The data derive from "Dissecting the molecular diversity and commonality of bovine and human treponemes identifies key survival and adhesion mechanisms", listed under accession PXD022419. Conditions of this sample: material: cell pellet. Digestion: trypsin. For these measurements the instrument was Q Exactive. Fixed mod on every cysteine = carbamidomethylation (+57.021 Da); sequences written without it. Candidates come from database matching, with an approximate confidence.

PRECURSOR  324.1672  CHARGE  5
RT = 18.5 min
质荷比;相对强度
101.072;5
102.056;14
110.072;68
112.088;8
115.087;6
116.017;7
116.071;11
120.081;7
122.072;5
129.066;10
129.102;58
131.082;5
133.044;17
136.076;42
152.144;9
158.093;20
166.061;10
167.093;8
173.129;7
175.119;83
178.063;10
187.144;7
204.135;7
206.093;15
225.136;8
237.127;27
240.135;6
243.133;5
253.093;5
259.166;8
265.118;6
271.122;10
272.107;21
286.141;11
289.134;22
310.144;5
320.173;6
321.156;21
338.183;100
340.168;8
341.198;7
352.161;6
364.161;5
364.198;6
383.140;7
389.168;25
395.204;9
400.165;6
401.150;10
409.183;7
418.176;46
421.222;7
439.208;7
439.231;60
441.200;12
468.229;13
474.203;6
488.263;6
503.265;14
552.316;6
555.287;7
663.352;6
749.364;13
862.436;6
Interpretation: VHM[Oxidation]NVGTIGHVDHGK (confidence 0.90)
Molecular formula: C68H109N23O21S
Precursor error: +6.6 ppm
Intensity explained: 17%
Bond coverage: 5 of 14
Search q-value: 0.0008
Neutral mass: 1615.800 Da
What each peak is:
110.072	imm(H)
129.102	y_1-H2O
204.135	y_2
320.173	b_3-CH4SO
341.198	y_3
555.287	y_5
749.364	y_7
862.436	y_8